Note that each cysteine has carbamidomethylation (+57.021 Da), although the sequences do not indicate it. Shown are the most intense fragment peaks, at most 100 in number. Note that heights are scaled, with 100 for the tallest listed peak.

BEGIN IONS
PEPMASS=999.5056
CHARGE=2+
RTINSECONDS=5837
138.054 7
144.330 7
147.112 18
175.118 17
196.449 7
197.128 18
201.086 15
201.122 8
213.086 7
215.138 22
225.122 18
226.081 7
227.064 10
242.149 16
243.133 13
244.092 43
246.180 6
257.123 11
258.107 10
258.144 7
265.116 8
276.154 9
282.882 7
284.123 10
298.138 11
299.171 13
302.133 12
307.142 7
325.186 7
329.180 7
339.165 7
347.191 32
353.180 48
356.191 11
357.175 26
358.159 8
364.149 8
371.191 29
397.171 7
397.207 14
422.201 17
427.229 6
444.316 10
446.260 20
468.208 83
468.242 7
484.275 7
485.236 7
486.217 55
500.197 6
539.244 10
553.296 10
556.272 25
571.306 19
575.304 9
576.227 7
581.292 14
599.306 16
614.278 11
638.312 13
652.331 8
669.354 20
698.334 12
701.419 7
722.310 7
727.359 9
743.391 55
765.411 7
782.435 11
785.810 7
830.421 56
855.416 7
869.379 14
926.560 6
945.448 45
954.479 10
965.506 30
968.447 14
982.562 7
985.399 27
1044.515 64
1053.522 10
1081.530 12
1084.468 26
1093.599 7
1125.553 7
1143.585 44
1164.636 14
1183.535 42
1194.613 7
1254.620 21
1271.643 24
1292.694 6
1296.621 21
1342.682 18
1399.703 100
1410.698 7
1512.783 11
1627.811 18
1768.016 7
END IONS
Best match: ELQDIGAQVVDSPAEVAEK
Conf.: very strong, 99%
Mods: none | Chemical formula: C85H140N22O33 | Calculated monoisotopic mass: 1996.9953 Da | Precursor mass error: +0.7 ppm | Intensity explained: 64% | Bonds covered: 16 of 18 | Organism: Sparus aurata | Order not fixed by the main ion series: E1-L2, P13-A14
Fragment annotation: {"147.11": "y1+ +K", "276.15": "y2+ +E", "347.19": "y3+ +A", "446.26": "y4+ +V", "575.30": "y5+ +E", "743.39": "y7+ +PA", "830.42": "y8+ +S", "945.45": "y9+ +D", "1044.52": "y10+ +V", "1143.59": "y11+ +V", "1271.64": "y12+ +Q", "1342.68": "y13+ +A", "1399.70": "y14+ +G", "1512.78": "y15+ +I", "1627.81": "y16+ +D", "243.13": "b2+ +EL", "371.19": "b3+ +Q", "486.22": "b4+ +D", "599.31": "b5+ +I", "727.36": "b7+ +GA", "855.42": "b8+ +Q", "954.48": "b9+ +V", "258.14": "y2-H2O+", "329.18": "y3-H2O+", "1254.62": "y12-NH3+", "225.12": "b2-H2O+", "353.18": "b3-H2O+", "468.21": "b4-H2O+", "581.29": "b5-H2O+", "638.31": "b6-H2O+", "215.14": "a2+", "571.31": "a5+", "201.09": "AE internal", "242.15": "LQ internal", "244.09": "QD internal", "257.12": "GAQ internal", "284.12": "VDS-H2O internal", "298.14": "PAE internal", "299.17": "AQV internal", "302.13": "VDS internal", "356.19": "GAQV internal", "357.18": "LQD internal", "397.21": "PAEV internal", "468.24": "PAEVA internal"}

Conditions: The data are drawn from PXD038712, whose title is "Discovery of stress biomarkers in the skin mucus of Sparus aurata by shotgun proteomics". Sample species: Sparus aurata. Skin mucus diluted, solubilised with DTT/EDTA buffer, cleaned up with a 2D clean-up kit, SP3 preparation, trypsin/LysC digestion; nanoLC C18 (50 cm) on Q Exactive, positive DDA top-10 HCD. Recorded for this sample: material: skin mucus; treatment: hypoxia. Enzymatic digestion was performed using trypsin. These spectra were measured on Q Exactive.